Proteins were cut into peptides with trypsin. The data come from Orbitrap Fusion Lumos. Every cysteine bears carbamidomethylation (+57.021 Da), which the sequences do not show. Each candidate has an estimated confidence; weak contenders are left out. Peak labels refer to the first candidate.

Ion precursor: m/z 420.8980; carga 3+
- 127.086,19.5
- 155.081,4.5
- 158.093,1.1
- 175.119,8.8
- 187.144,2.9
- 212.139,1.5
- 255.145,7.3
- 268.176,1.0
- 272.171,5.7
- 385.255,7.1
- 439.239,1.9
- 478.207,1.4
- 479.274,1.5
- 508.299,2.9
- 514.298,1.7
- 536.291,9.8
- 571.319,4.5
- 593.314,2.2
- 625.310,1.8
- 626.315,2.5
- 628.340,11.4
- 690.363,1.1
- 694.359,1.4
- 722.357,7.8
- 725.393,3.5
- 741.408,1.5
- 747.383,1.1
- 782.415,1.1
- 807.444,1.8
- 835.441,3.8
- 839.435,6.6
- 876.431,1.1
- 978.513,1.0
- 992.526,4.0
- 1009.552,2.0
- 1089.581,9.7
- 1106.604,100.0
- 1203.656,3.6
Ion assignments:
mz,ion
175.119,y1
272.171,y2
385.255,y3
514.298,y4
747.383,b7
876.431,b8
158.093,y1-NH3
255.145,y2-NH3
Sequences that fit:
1. AVAMVM[+15.9949]KEIPR (55%)
2. AVAM[+15.9949]VMKEIPR (35%)
These differ only in where the modification sits.
Neutral mass: 1259.672 Da